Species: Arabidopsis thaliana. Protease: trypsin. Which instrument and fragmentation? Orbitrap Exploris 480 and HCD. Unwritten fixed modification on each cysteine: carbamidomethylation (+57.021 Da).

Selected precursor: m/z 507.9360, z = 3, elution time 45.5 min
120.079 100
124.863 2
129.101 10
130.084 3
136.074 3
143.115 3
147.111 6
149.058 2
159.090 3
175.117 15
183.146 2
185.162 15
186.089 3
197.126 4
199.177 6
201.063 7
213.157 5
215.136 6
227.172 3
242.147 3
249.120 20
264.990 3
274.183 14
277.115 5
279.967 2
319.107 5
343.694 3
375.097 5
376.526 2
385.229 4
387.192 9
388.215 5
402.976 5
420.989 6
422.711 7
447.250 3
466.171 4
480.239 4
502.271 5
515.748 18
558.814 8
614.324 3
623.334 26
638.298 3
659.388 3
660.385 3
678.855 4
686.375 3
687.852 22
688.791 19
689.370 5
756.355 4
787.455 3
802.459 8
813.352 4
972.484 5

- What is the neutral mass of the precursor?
  By the relation M = (m/z − 1.00728) × 3, M is 1520.786 Da.

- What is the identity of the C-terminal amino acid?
  R = arginine.

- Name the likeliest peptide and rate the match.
  FEEITIRETEVR, confident, 99%

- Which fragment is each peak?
  120.08 [imm(F)], 175.12 [y1], 197.13 [internal IT-H2O], 215.14 [internal IT], 249.12 [a2], 274.18 [y2], 277.12 [b2], 387.19 [internal RET], 502.27 [y8++], 558.81 [y9++], 614.32 [y10-H2O++], 623.33 [y10++], 678.86 [y11-H2O++], 687.85 [y11++]

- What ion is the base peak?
  You are looking at imm(F) at m/z 120.079, which corresponds to the immonium ion of phenylalanine.

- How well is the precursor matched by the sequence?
  Theory gives m/z 507.9351; the error is then +1.8 ppm.